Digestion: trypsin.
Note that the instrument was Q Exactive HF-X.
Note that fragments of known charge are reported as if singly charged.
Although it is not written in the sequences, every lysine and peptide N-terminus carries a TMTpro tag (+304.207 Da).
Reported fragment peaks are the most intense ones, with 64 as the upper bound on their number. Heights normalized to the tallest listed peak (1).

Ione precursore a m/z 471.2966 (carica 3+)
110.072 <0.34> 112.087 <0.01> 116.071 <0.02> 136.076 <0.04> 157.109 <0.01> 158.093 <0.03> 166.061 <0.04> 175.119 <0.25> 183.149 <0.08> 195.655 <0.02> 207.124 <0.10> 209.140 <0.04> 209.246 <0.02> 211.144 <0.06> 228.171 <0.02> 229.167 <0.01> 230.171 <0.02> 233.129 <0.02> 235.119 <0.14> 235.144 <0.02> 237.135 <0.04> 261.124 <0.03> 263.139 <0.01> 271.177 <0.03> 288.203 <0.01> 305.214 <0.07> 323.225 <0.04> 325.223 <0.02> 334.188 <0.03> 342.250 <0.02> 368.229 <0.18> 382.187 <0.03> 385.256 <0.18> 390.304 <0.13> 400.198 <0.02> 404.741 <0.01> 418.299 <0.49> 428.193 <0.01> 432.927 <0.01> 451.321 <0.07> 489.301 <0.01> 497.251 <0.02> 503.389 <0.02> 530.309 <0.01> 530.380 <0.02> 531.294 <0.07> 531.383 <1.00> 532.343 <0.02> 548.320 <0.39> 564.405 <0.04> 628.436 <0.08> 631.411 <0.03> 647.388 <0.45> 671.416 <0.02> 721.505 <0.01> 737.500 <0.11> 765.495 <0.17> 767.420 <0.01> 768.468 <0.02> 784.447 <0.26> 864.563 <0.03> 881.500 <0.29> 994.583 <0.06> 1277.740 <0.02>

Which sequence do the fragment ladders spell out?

The neutral mass of the precursor (m/z 471.2966, 3+) is 1410.868 Da.

The y ions, taken from the C-terminus, build up from water plus a proton (19.018):
y1 175.119: +156.101 = R
y2 288.203: +113.084 = L/I
y3 385.256: +97.053 = P
y4 548.320: +163.064 = Y
y5 647.388: +99.068 = V
y6 784.447: +137.059 = H
y7 881.500: +97.053 = P
y8 994.583: +113.083 = L/I
MH+ exceeds the last y ion by 417.29, corresponding to L/I with the terminal +304.21

b ladder from the N-terminus, baseline proton = 1.007:
b1 418.299: +417.292 = L/I with the terminal +304.21
b2 531.383: +113.084 = L/I
b3 628.436: +97.053 = P
b4 765.495: +137.059 = H
b5 864.563: +99.068 = V

Answer: the peptide is ILPHVYPIR, with calculated mass 1410.867 Da. Note that the steps do not separate L from I.

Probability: 0.99
Fragment ions: 531.383 [b2+], 418.299 [b1+], 647.388 [y5+], 548.320 [y4+], 110.072 [imm(H)], 881.500 [y7+], 784.447 [y6+], 175.119 [y1+], 368.229 [y3-NH3+], 385.256 [y3+], 765.495 [b4+], 235.119 [internal PH], 390.304 [a1+], 737.500 [a4+], 207.124 [internal PH-CO], 628.436 [b3+], 183.149 [internal LP-CO], 305.214 [whole tag], 531.294 [y4-NH3+], 211.144 [internal LP], 994.583 [y8+], 209.140 [internal HV-CO], 136.076 [imm(Y)], 237.135 [internal HV], 158.093 [y1-NH3+], 864.563 [b5+], 261.124 [internal YP], 334.188 [internal PHV], 271.177 [y2-NH3+], 503.389 [a2+], 400.198 [internal HVY], 233.129 [internal YP-CO], 497.251 [internal PHVY], 235.144 [internal VY-CO], 263.139 [internal VY], 112.087 [imm(R-NH3)], 530.309 [y4-H2O+], 288.203 [y2+], 767.420 [y6-NH3+], 157.109 [y1-H2O+]